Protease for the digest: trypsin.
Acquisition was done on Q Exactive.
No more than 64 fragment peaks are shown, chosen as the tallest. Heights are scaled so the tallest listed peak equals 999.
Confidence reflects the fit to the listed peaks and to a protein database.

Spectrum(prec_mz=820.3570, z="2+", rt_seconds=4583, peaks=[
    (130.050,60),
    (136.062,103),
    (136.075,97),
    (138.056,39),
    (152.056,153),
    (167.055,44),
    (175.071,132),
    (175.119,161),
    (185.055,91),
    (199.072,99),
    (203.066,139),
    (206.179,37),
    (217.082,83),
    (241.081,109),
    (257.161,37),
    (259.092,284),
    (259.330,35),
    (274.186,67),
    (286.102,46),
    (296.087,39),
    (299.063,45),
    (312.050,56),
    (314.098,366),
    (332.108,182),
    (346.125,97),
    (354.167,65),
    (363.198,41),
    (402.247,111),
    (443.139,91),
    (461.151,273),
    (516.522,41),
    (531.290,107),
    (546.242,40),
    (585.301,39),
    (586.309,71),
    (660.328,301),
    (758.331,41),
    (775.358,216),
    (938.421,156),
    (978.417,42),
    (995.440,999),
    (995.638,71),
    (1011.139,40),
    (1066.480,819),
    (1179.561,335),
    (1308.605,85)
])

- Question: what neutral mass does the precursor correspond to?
  Taking the proton mass 1.00728 off the m/z and then multiplying by 2 gives 1638.699 Da.

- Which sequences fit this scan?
  DSEELAGYDEEQVR [almost certain]

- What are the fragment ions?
  136.075 imm(Y), 175.071 a2, 175.119 y1, 185.055 b2-H2O, 199.072 internal SE-H2O, 203.066 b2, 217.082 internal SE, 241.081 internal EE-H2O, 257.161 y2-NH3, 259.092 internal EE, 274.186 y2, 314.098 b3-H2O, 332.108 b3, 346.125 internal SEE, 402.247 y3, 443.139 b4-H2O, 461.151 b4, 531.290 y4, 660.328 y5, 758.331 y6-NH3, 775.358 y6, 938.421 y7, 978.417 y8-NH3, 995.440 y8, 1066.480 y9, 1179.561 y10, 1308.605 y11

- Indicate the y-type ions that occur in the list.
  y1, y2, y3, y4, y5, y6, y7, y8, y9, y10 and y11.